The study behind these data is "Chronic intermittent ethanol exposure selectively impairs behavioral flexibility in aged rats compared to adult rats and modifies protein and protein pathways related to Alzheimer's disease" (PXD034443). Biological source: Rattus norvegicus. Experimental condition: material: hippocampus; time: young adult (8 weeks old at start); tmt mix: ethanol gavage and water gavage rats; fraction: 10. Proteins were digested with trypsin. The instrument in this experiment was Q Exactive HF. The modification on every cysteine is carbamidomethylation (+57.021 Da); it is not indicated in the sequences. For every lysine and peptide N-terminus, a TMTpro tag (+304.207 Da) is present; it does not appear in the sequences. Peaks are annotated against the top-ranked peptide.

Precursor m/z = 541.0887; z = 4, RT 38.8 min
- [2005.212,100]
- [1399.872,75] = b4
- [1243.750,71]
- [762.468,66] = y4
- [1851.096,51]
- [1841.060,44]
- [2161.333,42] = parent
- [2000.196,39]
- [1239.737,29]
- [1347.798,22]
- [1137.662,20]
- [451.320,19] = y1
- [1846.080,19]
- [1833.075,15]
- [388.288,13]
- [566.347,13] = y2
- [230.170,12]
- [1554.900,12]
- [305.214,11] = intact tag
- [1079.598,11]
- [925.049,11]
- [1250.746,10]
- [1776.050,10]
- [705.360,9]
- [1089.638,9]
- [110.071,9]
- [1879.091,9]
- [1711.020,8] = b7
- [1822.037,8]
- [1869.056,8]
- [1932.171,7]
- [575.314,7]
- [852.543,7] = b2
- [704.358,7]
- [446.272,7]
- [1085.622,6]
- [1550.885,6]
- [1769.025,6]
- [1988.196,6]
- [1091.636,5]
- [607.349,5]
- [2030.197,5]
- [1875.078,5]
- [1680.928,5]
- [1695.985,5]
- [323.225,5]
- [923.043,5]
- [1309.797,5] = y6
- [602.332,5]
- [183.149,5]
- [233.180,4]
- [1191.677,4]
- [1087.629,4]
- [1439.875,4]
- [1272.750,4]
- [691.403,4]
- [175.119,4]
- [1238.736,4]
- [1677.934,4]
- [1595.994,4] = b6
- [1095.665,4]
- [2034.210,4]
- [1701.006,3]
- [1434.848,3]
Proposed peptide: KDKDPVN(deam)K
Est. probability: 95%
Modified residues: deamidation on N7; Monoisotopic mass: 2160.3260 Da; Precursor error: -0.2 ppm; Explained intensity: 27%; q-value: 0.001; Observed mass: 2160.326 Da